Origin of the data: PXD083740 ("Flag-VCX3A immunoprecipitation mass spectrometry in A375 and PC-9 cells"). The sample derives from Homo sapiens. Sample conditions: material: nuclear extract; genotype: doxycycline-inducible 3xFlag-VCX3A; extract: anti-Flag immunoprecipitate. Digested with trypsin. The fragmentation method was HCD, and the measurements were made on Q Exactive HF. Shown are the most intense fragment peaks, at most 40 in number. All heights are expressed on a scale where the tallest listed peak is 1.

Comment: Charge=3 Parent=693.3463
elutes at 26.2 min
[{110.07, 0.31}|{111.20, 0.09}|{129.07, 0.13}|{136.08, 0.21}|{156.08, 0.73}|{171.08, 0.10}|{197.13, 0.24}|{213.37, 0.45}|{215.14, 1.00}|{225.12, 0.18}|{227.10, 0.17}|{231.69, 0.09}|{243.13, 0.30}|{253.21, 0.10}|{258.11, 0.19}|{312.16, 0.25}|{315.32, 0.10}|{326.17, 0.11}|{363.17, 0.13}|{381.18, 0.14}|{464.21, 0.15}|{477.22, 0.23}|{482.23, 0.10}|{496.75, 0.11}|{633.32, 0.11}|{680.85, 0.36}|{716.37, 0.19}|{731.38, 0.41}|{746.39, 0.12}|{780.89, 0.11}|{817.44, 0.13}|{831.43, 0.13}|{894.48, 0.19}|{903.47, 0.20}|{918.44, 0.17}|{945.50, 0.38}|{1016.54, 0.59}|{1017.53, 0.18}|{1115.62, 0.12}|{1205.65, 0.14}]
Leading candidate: ELSSTEAGSTVAGAALRPSHH - very strong, 99%
Modified residues: none
Molecular formula: C86H140N28O32
Error: -0.9 ppm
Cleavages seen: 12 of 20
From protein: FK506-binding protein 15 (FKBP15, Q5T1M5)
Neutral mass: 2077.017 Da
Termini: one end was not made by the enzyme
Order taken from the database: E1-L2, G8-T10, G13-A14, A15-L16, P18-H20
Explained peaks:
m/z 110.07: H immonium
m/z 129.07: int(AG)
m/z 156.08: y1
m/z 215.14: a2
m/z 225.12: b2-H2O
m/z 243.13: b2
m/z 258.11: int(EAG)
m/z 312.16: b3-H2O
m/z 477.22: y4
m/z 633.32: y5
m/z 680.85: y14(2+)
m/z 716.37: y15(2+)
m/z 780.89: y16(2+)
m/z 817.44: y7
m/z 831.43: y17(2+)
m/z 918.44: y19(2+)
m/z 945.50: y9
m/z 1016.54: y10
m/z 1115.62: y11